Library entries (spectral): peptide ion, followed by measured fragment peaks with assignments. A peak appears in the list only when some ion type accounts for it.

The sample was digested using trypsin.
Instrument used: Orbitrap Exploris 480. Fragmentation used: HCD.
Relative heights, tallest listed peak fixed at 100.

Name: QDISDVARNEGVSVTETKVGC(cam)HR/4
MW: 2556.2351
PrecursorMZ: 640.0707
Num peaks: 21
101.071 33 a1
102.055 34 imm(E)
110.072 19 imm(H)
175.119 19 y1
244.093 23 b2
340.151 13 b3-NH3
429.225 15 y7^2+
529.230 32 y4
544.271 18 y9^2+
628.301 43 y5
633.988 27 y17^3+
637.323 34 y11^2+
667.013 28 y18^3+
667.345 38 y18^3+ 13C
705.356 31 y19^3+
715.365 18 y13^2+
734.364 100 y20^3+
756.390 15 y6
772.059 39 y21^3+
810.393 33 y22^3+
857.442 12 y7
Confidence: 0.99

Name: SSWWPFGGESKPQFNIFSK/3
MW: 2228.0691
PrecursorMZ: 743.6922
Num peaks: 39
101.071 2 imm(Q)
102.055 3 imm(E)
120.080 12 imm(F)
129.102 9 y1-H2O
147.076 3 a2
147.112 4 y1
159.091 72 imm(W)
175.071 3 b2
216.134 3 y2-H2O
217.133 7 int(PF-CO)
234.145 6 y2
245.127 3 int(PF)
274.118 2 int(SW)
302.148 2 int(PFG)
343.139 34 b3-H2O
345.171 7 int(WW-CO)
361.149 18 b3
373.164 5 int(WW)
381.212 7 y3
488.213 5 int(PFGGE)
519.231 5 a4
547.225 5 b4
575.243 2 int(PFGGES)
608.339 2 y5
623.649 3 y16^3+
623.980 3 y16^3+ 13C
691.360 2 y12^2+
719.869 12 y13^2+
755.403 2 y6
793.402 12 y14^2+
832.925 4 y15-H2O^2+
833.421 6 y15-NH3^2+
841.928 100 y15^2+
926.456 3 y16-NH3^2+
934.969 16 y16^2+
980.517 21 y8
1108.612 2 y9
1195.644 4 y10
1438.730 4 y13
Confidence: 0.90

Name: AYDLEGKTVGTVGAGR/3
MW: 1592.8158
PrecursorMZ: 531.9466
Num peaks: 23
102.055 17 imm(E)
136.076 89 imm(Y)
173.129 8 int(TV-CO)
175.119 13 y1
186.124 17 int(GK)
201.124 24 int(TV)
207.113 100 a2
235.108 29 b2
279.098 13 int(YD)
350.135 34 b3
360.200 53 y4
459.270 18 y5
501.789 21 y11^2+
557.306 14 y12-H2O^2+
566.310 20 y12^2+
617.338 53 y7
622.849 18 y13^2+
680.366 73 y14^2+
716.407 23 y8
799.437 11 y9-H2O
817.454 43 y9
878.427 8 b8
1002.570 10 y11
Confidence: 0.99

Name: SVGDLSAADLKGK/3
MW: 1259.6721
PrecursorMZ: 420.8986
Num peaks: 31
129.102 29 y1-H2O
130.087 3 y1-NH3
145.061 2 int(GD-CO)
147.113 5 y1
159.113 100 a2
173.056 4 int(GD)
173.129 3 int(LS-CO)
187.108 18 b2
201.124 7 int(LS)
204.135 6 y2
226.118 2 b3-H2O
229.118 2 int(DL)
242.186 2 int(LK)
244.129 2 b3
258.107 2 int(AAD)
286.141 6 int(GDL)
332.231 5 y3
345.141 1 int(SAAD)
351.710 2 y7^2+
373.170 3 int(GDLS)
395.230 5 y8^2+
445.315 6 y4
451.769 7 y9^2+
509.284 2 y10^2+
528.786 1 y11-H2O^2+
537.795 12 y11^2+
560.342 6 y5
631.380 15 y6
702.415 18 y7
789.448 29 y8
902.535 3 y9
Confidence: 0.99